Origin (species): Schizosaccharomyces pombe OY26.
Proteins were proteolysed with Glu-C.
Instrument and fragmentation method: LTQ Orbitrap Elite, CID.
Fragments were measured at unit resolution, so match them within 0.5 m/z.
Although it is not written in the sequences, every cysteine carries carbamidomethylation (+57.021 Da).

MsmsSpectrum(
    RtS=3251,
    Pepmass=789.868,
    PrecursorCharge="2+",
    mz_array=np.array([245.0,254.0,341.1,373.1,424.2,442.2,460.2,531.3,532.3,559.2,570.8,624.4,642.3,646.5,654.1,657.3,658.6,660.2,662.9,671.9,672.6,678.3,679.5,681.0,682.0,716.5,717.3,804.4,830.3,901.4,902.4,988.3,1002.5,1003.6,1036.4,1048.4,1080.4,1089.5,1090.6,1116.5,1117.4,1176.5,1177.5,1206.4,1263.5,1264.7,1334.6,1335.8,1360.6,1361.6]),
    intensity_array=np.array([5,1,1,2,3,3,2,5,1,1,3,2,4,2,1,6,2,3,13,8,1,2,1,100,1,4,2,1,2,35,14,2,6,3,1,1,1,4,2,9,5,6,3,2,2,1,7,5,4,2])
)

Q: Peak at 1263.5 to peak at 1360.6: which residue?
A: The observed gap, 97.1, agrees with the residue mass of proline (P), 97.1.

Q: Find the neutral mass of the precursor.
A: From (m/z − 1.00728) × 2 we get 1577.721 Da.

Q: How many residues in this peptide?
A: The peptide has 16 residues.

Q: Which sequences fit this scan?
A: {"FAPSSSTPSADSAKPE": "very high"}

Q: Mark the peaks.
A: 245.0 y2; 373.1 y3; 442.2 y9-H2O²⁺; 531.3 y5; 532.3 y5 13C; 559.2 b6-H2O; 646.5 y6; 660.2 b7-H2O; 671.9 y14-H2O²⁺; 678.3 b7; 681.0 y14²⁺; 901.4 y9; 902.4 y9 13C; 1002.5 y10; 1003.6 y10 13C; 1048.4 b11; 1089.5 y11; 1090.6 y11 13C; 1176.5 y12; 1177.5 y12 13C; 1263.5 y13; 1264.7 y13 13C; 1334.6 b14; 1335.8 b14 13C; 1360.6 y14; 1361.6 y14 13C

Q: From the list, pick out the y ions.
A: y2, y3, y5, y6, y9, y10, y11, y12, y13 and y14.

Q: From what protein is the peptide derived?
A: Heat shock protein sti1 homolog (sti1, Q9USI5), residues 214 to 229.